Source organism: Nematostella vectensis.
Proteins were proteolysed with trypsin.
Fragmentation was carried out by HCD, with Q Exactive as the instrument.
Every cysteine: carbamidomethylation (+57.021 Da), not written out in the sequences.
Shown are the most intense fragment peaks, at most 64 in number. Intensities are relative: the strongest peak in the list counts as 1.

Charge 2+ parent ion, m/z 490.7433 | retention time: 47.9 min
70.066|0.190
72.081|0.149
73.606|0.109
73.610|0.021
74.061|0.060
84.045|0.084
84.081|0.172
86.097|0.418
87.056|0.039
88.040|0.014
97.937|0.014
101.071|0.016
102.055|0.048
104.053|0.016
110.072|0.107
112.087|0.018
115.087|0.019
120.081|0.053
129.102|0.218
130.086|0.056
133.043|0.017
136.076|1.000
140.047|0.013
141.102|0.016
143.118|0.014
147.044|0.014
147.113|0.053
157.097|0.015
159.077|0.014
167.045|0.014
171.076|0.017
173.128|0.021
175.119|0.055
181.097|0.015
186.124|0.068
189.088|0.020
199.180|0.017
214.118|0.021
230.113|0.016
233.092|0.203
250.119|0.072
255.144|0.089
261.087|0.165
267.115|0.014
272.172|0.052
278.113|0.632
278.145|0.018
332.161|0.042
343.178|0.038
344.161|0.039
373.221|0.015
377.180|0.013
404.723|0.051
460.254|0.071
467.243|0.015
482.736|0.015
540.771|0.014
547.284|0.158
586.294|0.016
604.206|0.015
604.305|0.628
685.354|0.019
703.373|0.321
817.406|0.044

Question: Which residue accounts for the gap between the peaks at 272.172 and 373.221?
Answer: The residue mass of threonine (T) is 101.048, which matches the gap of 101.049.

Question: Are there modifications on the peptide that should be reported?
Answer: No modification to report.

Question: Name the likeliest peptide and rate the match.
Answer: YNVGSSTPR
Reliability: confident, 99%

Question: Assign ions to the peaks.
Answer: 175.119 [y1]; 272.172 [y2]; 373.221 [y3]; 460.254 [y4]; 547.284 [y5]; 604.305 [y6]; 703.373 [y7]; 278.113 [b2]; 377.180 [b3]; 255.144 [y2-NH3]; 586.294 [y6-H2O]; 261.087 [b2-NH3]; 250.119 [a2]; 129.102 [int(VG-CO)]; 157.097 [int(VG)]; 171.076 [int(ST-H2O)]; 186.124 [int(NV-CO)]; 189.088 [int(ST)]; 214.118 [int(NV)]; 70.066 [immonium P]; 72.081 [immonium V]; 74.061 [immonium T]; 87.056 [immonium N]; 112.087 [immonium R-NH3]; 136.076 [immonium Y]

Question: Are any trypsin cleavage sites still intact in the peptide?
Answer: None were missed.

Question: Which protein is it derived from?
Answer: Uncharacterized protein (NEMVEDRAFT_v1g239950, A7RQD5), residues 128 to 136.

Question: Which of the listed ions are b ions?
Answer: b2 and b3.